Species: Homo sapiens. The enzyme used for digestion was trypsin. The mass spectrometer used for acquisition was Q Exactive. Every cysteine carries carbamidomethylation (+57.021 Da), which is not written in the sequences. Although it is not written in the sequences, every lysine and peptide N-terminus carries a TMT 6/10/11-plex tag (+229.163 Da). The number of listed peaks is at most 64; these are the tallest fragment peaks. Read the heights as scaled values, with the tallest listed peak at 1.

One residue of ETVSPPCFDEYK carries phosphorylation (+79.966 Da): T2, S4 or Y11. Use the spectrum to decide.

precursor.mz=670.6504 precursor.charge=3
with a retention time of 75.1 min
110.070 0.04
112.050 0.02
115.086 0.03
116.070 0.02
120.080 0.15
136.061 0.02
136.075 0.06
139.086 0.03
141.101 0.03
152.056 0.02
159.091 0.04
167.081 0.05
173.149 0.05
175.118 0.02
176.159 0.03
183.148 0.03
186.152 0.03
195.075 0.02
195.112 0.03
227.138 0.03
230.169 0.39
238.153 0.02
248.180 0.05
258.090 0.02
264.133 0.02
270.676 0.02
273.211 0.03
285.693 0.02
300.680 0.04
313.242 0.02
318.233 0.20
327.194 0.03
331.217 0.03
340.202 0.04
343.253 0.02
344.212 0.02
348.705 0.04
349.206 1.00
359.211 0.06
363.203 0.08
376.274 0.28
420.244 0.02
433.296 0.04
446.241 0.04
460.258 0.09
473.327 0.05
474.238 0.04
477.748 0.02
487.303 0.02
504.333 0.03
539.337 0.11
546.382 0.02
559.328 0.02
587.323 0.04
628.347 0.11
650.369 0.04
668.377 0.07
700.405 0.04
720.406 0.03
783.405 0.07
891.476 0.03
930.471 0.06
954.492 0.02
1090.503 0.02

It is on S4, making the peptide ETVS(+79.97)PPCFDEYK. The site that agrees with b2 at 460.258 and b3 at 559.328 is S4 and not T2. For y2 at 539.337, y3 at 668.377 and y4 at 783.405, S4 gives a match and placement on Y11 gives none.

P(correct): 99%
Interpreted peaks: y1 376.27, y2 539.34, y3 668.38, y4 783.41, y5 930.47, y6 1090.50, b1 359.21, b2 460.26, b3 559.33, y3-H2O 650.37, b4-H3PO4 628.35, a1 331.22, Imm-F 120.08, Imm-Y 136.08, intact tag 230.17